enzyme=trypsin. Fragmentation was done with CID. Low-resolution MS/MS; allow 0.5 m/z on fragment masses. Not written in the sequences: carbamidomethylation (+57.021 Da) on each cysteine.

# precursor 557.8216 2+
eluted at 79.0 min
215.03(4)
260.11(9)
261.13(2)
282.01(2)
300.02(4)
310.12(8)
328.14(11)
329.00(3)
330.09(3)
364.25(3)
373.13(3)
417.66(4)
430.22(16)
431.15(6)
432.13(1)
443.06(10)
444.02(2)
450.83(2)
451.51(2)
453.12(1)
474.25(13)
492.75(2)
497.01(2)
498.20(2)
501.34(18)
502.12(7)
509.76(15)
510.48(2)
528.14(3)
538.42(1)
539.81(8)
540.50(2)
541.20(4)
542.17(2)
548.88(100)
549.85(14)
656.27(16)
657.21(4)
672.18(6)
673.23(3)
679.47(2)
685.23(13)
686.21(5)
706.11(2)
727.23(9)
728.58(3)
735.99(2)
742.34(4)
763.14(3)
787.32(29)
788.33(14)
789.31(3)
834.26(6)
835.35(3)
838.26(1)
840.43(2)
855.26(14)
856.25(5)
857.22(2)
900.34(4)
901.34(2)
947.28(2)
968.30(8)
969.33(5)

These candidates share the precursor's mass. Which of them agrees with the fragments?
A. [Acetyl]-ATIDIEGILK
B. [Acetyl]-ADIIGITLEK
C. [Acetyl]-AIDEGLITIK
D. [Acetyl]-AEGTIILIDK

Best fit: A
Matched ions (b and y): 15 for A, 3 for B, 6 for C and 3 for D.

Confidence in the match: 99%
Annotated peaks: 260.11 is y2; 373.13 is y3; 430.22 is y4; 787.32 is y7; 900.34 is y8; 450.83 is y8++; 501.34 is y9++; 215.03 is b2; 328.14 is b3; 443.06 is b4; 685.23 is b6; 742.34 is b7; 855.26 is b8; 968.30 is b9; 541.20 is y5-H2O; 310.12 is b3-H2O; 300.02 is a3; 528.14 is a5; 548.88 is precursor-H2O++; 431.15 is y4 isotope; 444.02 is b4 isotope; 686.21 is b6 isotope; 788.33 is y7 isotope; 856.25 is b8 isotope; 901.34 is y8 isotope; 969.33 is b9 isotope